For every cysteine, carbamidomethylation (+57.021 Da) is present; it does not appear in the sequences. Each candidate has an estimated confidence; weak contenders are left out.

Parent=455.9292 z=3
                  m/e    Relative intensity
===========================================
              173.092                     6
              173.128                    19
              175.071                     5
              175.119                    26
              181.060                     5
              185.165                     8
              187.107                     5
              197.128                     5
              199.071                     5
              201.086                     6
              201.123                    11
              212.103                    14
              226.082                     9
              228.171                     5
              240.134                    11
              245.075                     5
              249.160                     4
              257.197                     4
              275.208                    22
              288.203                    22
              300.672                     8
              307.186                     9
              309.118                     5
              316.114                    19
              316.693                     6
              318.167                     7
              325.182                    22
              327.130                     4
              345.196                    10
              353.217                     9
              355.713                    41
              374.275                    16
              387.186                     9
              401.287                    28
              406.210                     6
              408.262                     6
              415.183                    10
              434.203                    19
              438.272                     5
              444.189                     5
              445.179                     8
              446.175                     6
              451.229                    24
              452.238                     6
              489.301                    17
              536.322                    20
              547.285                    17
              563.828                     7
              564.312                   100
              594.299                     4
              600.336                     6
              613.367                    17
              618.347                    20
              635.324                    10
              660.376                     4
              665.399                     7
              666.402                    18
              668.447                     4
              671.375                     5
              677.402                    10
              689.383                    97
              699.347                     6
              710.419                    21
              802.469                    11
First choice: (pyro)-QKPNLIAEDVKK - firm, 99%
Elemental formula: C61H104N16O19
Monoisotopic mass: 1364.7664 Da
Mass error: -0.4 ppm
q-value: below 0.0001
From protein: Thioredoxin domain-containing protein (aq_988, O67113)
Residues: 183-194
Assigned peaks: 564.312 [b5], 689.383 [y6], 451.229 [b4], 275.208 [y2], 618.347 [y5], 536.322 [a5], 316.114 [internal AED], 434.203 [b4-NH3], 547.285 [b5-NH3], 489.301 [y4], 374.275 [y3], 212.103 [internal PN], 240.134 [b2], 802.469 [y7], 345.196 [y6^2], 415.183 [internal AEDV], 677.402 [b6], 300.672 [y5-H2O^2], 563.828 [y10^2], 201.086 [internal AE], 173.092 [internal AE-CO], 600.336 [y5-H2O], 671.375 [y6-H2O], 228.171 [internal VK], 438.272 [internal PNLI], 245.075 [internal ED], 257.197 [y2-H2O], 660.376 [b6-NH3]

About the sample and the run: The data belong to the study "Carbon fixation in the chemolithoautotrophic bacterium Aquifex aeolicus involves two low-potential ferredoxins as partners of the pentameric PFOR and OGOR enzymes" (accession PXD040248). The sample material stems from Aquifex aeolicus. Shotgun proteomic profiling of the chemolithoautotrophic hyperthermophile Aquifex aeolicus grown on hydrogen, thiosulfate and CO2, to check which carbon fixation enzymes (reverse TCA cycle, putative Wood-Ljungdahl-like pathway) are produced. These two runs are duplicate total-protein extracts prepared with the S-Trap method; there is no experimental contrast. The sample: strain: VF5; material: cells; medium: SME mineral medium with thiosulfate under H2/CO2; time: late exponential phase; extract: total protein extract (5% SDS), S-Trap digestion. Protein digestion was performed with trypsin. Acquisition details: instrument Q Exactive, fragmentation HCD.